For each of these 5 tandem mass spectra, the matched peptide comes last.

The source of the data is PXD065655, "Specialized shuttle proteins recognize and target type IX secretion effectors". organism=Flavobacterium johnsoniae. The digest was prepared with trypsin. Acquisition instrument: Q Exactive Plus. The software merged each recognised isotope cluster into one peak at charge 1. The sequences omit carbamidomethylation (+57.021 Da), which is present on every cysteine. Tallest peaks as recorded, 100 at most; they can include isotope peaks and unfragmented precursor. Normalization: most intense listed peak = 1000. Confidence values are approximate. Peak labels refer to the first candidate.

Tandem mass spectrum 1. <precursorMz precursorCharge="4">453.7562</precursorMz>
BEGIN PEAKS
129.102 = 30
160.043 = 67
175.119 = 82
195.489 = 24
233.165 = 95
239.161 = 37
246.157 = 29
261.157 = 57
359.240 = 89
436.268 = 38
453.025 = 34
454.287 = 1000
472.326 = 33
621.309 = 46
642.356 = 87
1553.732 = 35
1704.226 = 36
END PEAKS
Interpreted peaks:
  175.12 y1 +R
  246.16 y2 +A
  359.24 y3 +L
  472.33 y4 +I
  261.16 b2 +FI
  621.31 b10^2+
  233.17 a2
Likeliest peptide: FIELKSEHEQVILAR
Assignment confidence: probable
Calculated mass: 1810.9941 Da
From protein: Ribonuclease Y (rny, A5FNQ7)
Taxon: Flavobacterium johnsoniae
Neutral mass: 1810.996 Da
Residues the ladder does not order: F1-I2, E3-Q10

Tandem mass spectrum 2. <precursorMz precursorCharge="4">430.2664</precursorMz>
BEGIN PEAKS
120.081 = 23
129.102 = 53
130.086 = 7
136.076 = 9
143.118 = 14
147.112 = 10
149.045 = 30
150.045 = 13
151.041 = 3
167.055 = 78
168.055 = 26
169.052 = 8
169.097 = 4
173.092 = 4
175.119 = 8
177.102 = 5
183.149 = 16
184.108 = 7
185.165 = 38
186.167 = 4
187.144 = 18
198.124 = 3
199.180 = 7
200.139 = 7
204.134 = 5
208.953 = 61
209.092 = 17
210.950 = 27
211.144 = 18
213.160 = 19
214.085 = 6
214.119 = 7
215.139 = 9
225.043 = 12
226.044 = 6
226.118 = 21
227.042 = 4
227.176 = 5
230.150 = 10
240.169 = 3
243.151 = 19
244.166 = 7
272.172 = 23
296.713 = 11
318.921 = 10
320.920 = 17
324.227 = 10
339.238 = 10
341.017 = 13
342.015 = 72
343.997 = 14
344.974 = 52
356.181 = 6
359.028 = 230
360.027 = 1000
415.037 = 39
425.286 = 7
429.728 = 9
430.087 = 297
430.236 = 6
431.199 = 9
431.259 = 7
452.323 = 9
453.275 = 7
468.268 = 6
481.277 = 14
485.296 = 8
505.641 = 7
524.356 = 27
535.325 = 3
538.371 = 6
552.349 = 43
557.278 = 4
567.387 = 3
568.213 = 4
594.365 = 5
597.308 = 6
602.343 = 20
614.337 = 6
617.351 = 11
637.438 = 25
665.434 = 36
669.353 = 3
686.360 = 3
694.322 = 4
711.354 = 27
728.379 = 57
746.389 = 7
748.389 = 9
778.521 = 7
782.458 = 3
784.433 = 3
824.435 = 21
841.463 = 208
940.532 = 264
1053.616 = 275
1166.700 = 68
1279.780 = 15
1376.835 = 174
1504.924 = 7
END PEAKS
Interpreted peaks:
  175.12 y1 +R
  272.17 y2 +P
  485.30 y4 +GR
  243.15 y4^2+
  614.34 y5 +E
  728.38 y6 +N
  841.46 y7 +L
  940.53 y8 +V
  1053.62 y9 +L
  1166.70 y10 +I
  1279.78 y11 +I
  1376.84 y12 +P
  1504.92 y13 +K
  214.12 b2 +VN
  552.35 b5 +KPI
  665.43 b6 +I
  778.52 b7 +L
  468.27 y4-17
  597.31 y5-17
  711.35 y6-17
  356.18 y6-17^2+
  824.44 y7-17
  535.33 b5-17
  524.36 a5
  637.44 a6
  324.23 internal PII
  339.24 internal KPI
  452.32 internal KPII
Likeliest peptide: VNKPIILVLNEGRPR
Assignment confidence: secure
Calculated mass: 1717.0363 Da
From protein: beta-glucosidase (SAMN05444388_101370, A0A1M5GE14)
Taxon: Flavobacterium johnsoniae
Neutral mass: 1717.036 Da
Residues the ladder does not order: V1-N2, G12-R13

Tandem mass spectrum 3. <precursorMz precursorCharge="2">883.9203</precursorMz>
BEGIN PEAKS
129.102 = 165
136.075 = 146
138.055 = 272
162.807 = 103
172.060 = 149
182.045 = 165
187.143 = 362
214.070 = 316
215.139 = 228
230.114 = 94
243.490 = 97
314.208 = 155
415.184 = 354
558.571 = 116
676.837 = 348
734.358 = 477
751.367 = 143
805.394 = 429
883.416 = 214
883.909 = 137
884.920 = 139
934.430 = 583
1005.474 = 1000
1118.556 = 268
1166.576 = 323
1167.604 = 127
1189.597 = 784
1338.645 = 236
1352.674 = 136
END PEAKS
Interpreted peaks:
  734.36 y6
  805.39 y7 +A
  934.43 y8 +E
  1005.47 y9 +A
  1118.56 y10 +L
  1189.60 y11 +A
  1352.67 y12 +Y
  676.84 y12^2+
  415.18 b4
  136.08 immonium Y
Likeliest peptide: ADIDYALAEAHTTYGR
Assignment confidence: probable
Calculated mass: 1765.8271 Da
From protein: Small ribosomal subunit protein uS3 (rpsC, A5FMZ4)
Taxon: Flavobacterium johnsoniae
Neutral mass: 1765.826 Da
Residues the ladder does not order: A1-D4, H11-R16

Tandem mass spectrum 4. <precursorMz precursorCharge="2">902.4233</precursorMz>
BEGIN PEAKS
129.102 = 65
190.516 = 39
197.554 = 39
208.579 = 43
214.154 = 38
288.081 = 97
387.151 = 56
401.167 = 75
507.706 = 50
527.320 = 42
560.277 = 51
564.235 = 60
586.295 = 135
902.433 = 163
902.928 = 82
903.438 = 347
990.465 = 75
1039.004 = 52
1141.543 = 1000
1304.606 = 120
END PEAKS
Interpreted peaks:
  586.30 y5
  1141.54 y10
  1304.61 y11 +Y
  387.15 b4
  288.08 internal DGD
  401.17 internal DGDI
Likeliest peptide: VDGDIYPETDLPENAR
Assignment confidence: probable
Calculated mass: 1802.8323 Da
From protein: OstA-like protein (SAMN05444388_105340, A0A1M7BB71)
Taxon: Flavobacterium johnsoniae
Neutral mass: 1802.832 Da
Residues the ladder does not order: V1-D4, P7-L11, P12-R16

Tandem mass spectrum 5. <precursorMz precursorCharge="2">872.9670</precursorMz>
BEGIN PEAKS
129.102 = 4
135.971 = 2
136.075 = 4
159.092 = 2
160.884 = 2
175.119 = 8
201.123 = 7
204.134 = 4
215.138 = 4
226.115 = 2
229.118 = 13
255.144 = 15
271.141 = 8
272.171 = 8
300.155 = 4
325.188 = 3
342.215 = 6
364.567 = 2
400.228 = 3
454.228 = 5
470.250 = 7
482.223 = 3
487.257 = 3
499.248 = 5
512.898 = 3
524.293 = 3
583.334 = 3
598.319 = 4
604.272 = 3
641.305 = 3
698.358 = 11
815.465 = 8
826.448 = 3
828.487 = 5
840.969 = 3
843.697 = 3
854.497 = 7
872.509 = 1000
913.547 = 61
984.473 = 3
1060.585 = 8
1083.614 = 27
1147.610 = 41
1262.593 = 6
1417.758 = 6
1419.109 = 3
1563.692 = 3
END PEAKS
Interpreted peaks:
  175.12 y1 +R
  913.55 y8
  1060.59 y9 +M[+15.9949]
  1147.61 y10 +S
  1417.76 y13 +GNV
  229.12 b2 +VE
  499.25 b5 +VGN
  598.32 b6 +V
  1083.61 y10-64
  482.22 b5-17
  201.12 a2
  840.97 prec-64^2+
  215.14 internal TL
  271.14 internal VGN
  325.19 internal PLN
Likeliest peptide: VEVGNVSM[+15.9949]PLNSTLIR
Assignment confidence: probable
Calculated mass: 1743.9189 Da
From protein: Protein involved in gliding motility SprA (SAMN05444388_101261, A0A1M5G5I4)
Taxon: Flavobacterium johnsoniae
Neutral mass: 1743.919 Da
Residues the ladder does not order: V1-E2, G4-N5, P9-I15